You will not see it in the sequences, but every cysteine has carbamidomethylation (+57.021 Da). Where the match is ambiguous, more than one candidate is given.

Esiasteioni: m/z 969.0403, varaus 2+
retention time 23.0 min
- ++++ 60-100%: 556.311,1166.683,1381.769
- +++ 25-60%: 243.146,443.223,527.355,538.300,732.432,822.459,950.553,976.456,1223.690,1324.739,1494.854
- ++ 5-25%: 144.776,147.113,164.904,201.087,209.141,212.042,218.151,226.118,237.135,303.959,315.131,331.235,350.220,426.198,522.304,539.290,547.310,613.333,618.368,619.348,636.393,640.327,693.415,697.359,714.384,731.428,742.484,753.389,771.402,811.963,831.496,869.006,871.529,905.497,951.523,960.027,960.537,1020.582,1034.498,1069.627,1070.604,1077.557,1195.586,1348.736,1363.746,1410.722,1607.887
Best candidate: AENKIGTGPPTESKPVIAK (0.99)
Modifications: none; Formula: C85H145N23O28; Mass error: +1.6 ppm; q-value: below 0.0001; Residues the ladder does not order: A1-E2, P10-T11, S13-K14, P15-V16
Labelled peaks: [(147.113, "y1"), (201.087, "b2"), (218.151, "y2"), (243.146, "NK internal"), (315.131, "b3"), (331.235, "y3"), (426.198, "b4-NH3"), (443.223, "b4"), (527.355, "y5"), (538.300, "b5-H2O"), (539.290, "b5-NH3"), (556.311, "b5"), (613.333, "b6"), (640.327, "PPTESK internal"), (697.359, "b7-NH3"), (714.384, "b7"), (742.484, "y7"), (753.389, "b8-H2O"), (771.402, "b8"), (869.006, "y17++"), (871.529, "y8"), (960.027, "parent-H2O++"), (960.537, "parent-NH3++"), (1069.627, "y10"), (1166.683, "y11"), (1195.586, "b12"), (1223.690, "y12"), (1324.739, "y13"), (1363.746, "y14-H2O"), (1381.769, "y14"), (1410.722, "b14"), (1494.854, "y15")]

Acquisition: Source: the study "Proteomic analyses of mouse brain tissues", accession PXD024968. Sample organism: Mus musculus. The enzyme used for digestion was trypsin. Tandem mass spectra were obtained on Q Exactive HF by means of HCD fragmentation.